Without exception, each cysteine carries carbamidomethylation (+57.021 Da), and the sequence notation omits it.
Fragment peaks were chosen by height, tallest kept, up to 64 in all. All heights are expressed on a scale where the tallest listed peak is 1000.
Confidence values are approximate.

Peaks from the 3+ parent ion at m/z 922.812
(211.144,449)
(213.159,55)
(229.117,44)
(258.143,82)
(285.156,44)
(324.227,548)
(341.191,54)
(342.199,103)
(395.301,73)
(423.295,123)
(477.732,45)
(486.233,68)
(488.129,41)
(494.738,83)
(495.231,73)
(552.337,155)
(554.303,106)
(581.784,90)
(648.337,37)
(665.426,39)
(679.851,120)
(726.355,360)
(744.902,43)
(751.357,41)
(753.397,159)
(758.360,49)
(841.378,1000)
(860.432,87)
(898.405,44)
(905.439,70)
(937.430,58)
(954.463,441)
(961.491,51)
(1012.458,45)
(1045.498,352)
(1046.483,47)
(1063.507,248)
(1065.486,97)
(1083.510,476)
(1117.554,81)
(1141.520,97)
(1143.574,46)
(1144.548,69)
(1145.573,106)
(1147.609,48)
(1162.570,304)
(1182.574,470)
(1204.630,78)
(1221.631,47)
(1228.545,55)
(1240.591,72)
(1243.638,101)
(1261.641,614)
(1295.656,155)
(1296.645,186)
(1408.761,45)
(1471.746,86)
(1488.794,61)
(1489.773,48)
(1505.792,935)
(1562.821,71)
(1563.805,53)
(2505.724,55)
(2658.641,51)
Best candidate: no reliable match
Measured neutral mass: 2765.414 Da

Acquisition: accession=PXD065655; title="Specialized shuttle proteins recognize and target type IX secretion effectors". Species of origin: Flavobacterium johnsoniae. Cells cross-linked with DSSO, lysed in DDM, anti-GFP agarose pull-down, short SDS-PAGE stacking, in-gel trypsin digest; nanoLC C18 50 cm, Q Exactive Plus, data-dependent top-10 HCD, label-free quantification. Conditions of this sample: strain: CJ1827 (streptomycin-resistant derivative of ATCC 17061); material: cell lysate; medium: Casitone Yeast Extract (CYE); extract: anti-GFP co-immunoprecipitation after DSSO cross-linking. The peptides come from proteins digested with trypsin. Data acquired on Q Exactive Plus. The peak lists were processed by MaxQuant, which moves fragments of known charge to their 1+ m/z.